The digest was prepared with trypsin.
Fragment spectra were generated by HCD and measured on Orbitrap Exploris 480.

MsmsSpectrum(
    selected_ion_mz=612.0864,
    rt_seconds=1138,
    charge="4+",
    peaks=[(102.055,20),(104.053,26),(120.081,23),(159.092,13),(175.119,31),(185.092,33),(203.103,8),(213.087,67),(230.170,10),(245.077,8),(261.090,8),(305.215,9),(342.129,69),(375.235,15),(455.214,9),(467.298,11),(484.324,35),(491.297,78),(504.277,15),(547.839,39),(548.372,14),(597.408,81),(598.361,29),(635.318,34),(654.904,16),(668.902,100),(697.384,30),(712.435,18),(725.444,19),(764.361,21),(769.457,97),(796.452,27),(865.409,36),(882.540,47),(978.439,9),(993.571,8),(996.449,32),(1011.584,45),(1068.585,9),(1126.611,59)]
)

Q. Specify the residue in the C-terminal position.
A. Arginine, symbol R.

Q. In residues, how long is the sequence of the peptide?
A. 15 amino acid residues.

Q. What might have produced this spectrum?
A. (tmtpro)-K(tmtpro)EDLELIMTEMEISR
Reliability: 99%

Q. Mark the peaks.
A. {"175.119": "y1 +R", "375.235": "y3 +IS", "504.277": "y4 +E", "635.318": "y5 +M", "764.361": "y6 +E", "865.409": "y7 +T", "996.449": "y8 +M", "491.297": "b3++ +(tmtpro)-K(tmtpro)ED", "547.839": "b4++ +L", "668.902": "b6++ +EL", "725.444": "b7++ +I", "978.439": "y8-H2O", "102.055": "Imm-E", "104.053": "Imm-M", "305.215": "intact tag"}

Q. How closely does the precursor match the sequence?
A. A theoretical m/z of 612.0861 puts the error at +0.5 ppm.

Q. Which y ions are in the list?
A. y1, y3, y4, y5, y6, y7 and y8.

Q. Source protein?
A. Huntingtin-interacting protein K (Hypk, Q9CR41), residues 84 to 98.

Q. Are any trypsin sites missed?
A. The chain stayed uncut after K1, which makes 1.